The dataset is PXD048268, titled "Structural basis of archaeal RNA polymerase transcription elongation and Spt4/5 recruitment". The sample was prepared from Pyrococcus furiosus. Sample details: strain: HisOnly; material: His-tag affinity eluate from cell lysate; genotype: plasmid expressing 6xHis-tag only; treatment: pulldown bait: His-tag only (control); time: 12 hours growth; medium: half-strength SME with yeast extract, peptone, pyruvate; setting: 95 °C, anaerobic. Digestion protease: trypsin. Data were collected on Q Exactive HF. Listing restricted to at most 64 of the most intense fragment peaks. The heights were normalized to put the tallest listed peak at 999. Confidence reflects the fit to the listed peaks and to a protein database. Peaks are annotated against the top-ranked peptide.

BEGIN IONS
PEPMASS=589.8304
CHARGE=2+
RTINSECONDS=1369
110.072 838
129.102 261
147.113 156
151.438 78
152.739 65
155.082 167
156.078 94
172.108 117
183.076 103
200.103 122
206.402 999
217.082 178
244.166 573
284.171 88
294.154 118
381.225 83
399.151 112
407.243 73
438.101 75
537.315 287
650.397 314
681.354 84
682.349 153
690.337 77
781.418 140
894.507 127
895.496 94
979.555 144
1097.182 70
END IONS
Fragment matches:
y1	147.113
y2	244.166
y3	381.225
y5	537.315
y6	650.397
y9	979.555
b2	200.103
y1-H2O	129.102
b2-NH3	183.076
b4-NH3	399.151
b7-H2O	681.354
a2	172.108
internal SE	217.082
internal GVH	294.154
internal LGVH	407.243
imm. H	110.072
Hits:
#1 QASEILGVHPK	99%
Matched intensity: 62%
Backbone bonds with an ion: 6 of 10
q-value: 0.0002
Neutral mass: 1177.646 Da
Residues whose order the peaks leave open: Q1-A2, S3-I5, G7-V8